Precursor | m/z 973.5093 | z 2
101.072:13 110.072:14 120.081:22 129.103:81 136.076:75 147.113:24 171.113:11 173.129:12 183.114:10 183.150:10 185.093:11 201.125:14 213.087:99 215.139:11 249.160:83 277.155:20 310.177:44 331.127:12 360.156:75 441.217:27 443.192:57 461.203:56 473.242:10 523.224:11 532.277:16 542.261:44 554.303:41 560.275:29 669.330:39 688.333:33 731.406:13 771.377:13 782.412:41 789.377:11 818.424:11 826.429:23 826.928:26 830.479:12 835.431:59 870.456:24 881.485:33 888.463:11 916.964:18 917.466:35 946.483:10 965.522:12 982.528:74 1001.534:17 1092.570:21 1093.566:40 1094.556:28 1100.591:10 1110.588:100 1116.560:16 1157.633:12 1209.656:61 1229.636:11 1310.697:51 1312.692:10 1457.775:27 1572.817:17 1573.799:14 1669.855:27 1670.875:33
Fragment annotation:
147.113 → y1 +K
310.177 → y2 +Y
441.217 → y3 +M
554.303 → y4 +L
669.330 → y5 +D
782.412 → y6 +I
881.485 → y7 +V
982.528 → y8 +T
1110.588 → y9 +Q
1209.656 → y10 +V
1310.697 → y11 +T
1457.775 → y12 +F
1669.855 → y14 +PD
835.431 → y14++
916.964 → y15++ +Y
277.155 → b2 +IY
129.103 → y1-H2O
1092.570 → y9-H2O
1093.566 → y9-NH3
826.429 → y14-H2O++
249.160 → a2
173.129 → internal TV-CO
183.114 → internal TV-H2O
185.093 → internal PD-CO
201.125 → internal TV
213.087 → internal PD
360.156 → internal PDF
461.203 → internal PDFT
473.242 → internal IDLM
523.224 → internal YPDF
560.275 → internal PDFTV
688.333 → internal PDFTVQ
101.072 → Q immonium
120.081 → F immonium
136.076 → Y immonium
826.928 → y14-H2O++ M+1
917.466 → y15++ M+1
Putative IDs:
#1 IYPDFTVQTVIDLMYK - 99%
Mods: none | Calculated mass: 1944.9907 Da | Share of listed intensity explained: 76% | Cleavages seen: 14 of 15 | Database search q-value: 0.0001 | Neutral mass: 1945.004 Da

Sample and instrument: Species listed for the study: Nitratidesulfovibrio vulgaris str. Hildenborough and Methanococcus maripaludis S2. Enzyme used for proteolysis: trypsin. Tandem mass spectra were obtained on Orbitrap Exploris 480 by means of HCD fragmentation.